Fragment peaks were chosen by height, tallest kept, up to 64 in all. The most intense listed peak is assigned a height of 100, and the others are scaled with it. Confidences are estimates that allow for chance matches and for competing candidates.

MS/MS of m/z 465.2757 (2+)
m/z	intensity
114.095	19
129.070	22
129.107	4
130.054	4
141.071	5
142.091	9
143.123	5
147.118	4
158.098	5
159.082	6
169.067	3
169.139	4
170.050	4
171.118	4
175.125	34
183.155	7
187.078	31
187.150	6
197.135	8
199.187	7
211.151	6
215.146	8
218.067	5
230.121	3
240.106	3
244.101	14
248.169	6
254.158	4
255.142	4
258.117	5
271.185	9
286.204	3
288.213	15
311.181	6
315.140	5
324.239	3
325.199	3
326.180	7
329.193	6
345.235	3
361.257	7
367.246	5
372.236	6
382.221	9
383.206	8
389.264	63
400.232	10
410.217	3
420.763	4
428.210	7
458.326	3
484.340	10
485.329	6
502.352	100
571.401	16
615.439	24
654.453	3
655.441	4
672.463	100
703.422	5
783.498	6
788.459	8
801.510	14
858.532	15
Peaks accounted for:
428.21: b5
Candidates: {"AGEGLLTLR": 0.60}

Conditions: The sample is from Homo sapiens. How were the ions fragmented? By HCD.